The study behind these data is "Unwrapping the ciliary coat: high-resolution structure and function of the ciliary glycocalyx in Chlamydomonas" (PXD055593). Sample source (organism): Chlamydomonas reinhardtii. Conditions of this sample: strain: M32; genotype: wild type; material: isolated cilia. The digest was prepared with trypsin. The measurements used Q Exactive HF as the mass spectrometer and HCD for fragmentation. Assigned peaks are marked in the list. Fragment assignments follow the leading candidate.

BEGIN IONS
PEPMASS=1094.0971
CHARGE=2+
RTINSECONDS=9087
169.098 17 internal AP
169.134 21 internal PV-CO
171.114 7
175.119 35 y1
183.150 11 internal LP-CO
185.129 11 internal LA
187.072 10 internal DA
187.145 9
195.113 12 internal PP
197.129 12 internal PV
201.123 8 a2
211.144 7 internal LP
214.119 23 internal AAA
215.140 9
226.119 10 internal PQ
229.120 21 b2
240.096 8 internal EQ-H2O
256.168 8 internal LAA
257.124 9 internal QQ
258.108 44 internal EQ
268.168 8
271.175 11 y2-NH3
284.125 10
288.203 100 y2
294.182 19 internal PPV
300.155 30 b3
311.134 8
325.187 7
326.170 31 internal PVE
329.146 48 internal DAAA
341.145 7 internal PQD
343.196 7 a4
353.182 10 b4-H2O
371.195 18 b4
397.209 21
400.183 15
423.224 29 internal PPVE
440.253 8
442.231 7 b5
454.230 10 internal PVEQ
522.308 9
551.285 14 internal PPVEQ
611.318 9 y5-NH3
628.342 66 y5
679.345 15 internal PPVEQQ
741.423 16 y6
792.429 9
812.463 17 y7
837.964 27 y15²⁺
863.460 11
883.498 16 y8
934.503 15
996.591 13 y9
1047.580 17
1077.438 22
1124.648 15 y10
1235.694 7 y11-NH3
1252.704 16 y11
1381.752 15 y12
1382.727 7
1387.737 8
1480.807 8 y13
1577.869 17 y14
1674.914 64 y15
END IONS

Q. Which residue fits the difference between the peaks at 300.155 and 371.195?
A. The match is alanine (A): gap 71.040, residue mass 71.037.

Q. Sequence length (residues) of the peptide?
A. Peptide length = 21 residues.

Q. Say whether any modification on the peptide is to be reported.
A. The answer is no.

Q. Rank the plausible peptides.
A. LDAAAAPPVEQQLAALPQDLR
Assignment confidence: 0.99
Close rivals: none found

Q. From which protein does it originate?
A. Cilia- and flagella-associated protein 46 (CFAP46, A8ICS9), residues 2235 to 2255.

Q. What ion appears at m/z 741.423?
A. The peak at m/z 741.423 is the ion y6, which here means the last 6 residues (LPQDLR), charge 1+.

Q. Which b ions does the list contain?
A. b2, b3, b4 and b5.

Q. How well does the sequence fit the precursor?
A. Error +4.6 ppm vs. calculated m/z 1094.0920.